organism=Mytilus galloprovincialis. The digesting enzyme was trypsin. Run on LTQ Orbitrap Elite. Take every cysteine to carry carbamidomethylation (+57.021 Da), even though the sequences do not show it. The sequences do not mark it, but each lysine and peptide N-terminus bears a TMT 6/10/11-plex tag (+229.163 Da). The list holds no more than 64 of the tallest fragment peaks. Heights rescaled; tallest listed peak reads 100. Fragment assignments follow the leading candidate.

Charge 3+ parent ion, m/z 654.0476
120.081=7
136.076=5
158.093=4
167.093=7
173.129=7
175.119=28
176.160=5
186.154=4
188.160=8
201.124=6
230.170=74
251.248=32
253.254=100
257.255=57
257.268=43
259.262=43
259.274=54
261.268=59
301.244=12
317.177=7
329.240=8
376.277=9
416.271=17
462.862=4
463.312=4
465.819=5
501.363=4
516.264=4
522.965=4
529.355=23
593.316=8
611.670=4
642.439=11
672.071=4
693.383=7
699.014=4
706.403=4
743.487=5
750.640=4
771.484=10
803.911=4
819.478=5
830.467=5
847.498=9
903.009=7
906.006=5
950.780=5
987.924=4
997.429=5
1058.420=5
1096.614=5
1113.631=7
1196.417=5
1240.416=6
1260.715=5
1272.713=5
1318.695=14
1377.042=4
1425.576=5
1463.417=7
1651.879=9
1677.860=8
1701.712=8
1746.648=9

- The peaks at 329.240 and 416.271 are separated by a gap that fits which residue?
  The interval measures 87.031 and matches serine (S), residue mass 87.032.

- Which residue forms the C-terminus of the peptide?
  That is arginine (R).

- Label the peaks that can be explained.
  {"y1 +R": 175.12, "y4 +KWE": 847.50, "y8": 1318.70, "b1 +V": 329.24, "b2 +S": 416.27, "b3 +I": 529.36, "b4 +L": 642.44, "b5 +E": 771.48, "b8 +NLD": 1113.63, "y1-NH3": 158.09, "y4-NH3": 830.47, "b8-NH3": 1096.61, "a1": 301.24, "a3": 501.36, "a5": 743.49, "cleaved tag": 230.17}

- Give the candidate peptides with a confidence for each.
  VSILENLDKWER (99%)

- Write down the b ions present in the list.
  b1, b2, b3, b4, b5 and b8.